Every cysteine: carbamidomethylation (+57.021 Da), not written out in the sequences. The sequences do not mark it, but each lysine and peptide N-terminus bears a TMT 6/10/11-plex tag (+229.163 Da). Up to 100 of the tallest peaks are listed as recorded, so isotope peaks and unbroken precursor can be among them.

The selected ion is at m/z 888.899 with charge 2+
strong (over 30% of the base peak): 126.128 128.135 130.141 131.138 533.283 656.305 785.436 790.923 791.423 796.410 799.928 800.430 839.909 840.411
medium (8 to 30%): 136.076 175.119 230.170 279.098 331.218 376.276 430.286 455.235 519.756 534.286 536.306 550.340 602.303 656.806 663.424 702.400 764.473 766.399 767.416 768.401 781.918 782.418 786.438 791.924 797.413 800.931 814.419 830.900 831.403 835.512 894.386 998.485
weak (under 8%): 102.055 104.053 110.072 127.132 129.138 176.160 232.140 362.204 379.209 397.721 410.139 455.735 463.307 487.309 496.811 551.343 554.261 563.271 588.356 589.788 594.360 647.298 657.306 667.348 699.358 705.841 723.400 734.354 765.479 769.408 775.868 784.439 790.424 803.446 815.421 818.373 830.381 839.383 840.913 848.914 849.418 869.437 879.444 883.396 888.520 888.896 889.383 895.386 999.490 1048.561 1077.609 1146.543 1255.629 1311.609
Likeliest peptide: TVGTNT[Phospho]PPS[Phospho]PGFGR
How sure: 99%
Close rivals: none found
Calculated monoisotopic mass: 1775.7848 Da | Protein: Tensin-1 (Tns1, E9Q0S6) | Species: Mus musculus | Neutral mass: 1775.783 Da
Peak identities:
126.13 → reporter ion
127.13 → reporter ion
128.14 → reporter ion
129.14 → reporter ion
130.14 → reporter ion
131.14 → reporter ion
175.12 → y1
230.17 → intact tag
232.14 → y2
331.22 → b1
379.21 → y3
430.29 → b2
487.31 → b3
533.28 → y5
534.29 → y5+i
588.36 → b4
602.30 → y6-H3PO4
699.36 → y7-H3PO4
702.40 → b5
785.44 → b6-H3PO4
786.44 → b6-H3PO4+i
796.41 → y8-H3PO4
797.41 → y8-H3PO4+i
839.91 → p-H3PO4^2
840.41 → p-H3PO4^2+i
840.91 → p-H3PO4^2+2i
888.90 → p^2
894.39 → y8
895.39 → y8+i
1146.54 → b9-H3PO4

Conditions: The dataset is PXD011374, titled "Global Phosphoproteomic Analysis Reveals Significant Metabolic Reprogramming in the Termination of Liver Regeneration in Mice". This one is from Mus musculus. Sample conditions: material: liver; extract: phosphopeptides (IMAC enrichment). The enzyme used for digestion was trypsin. Data were collected with HCD fragmentation on Q Exactive Plus.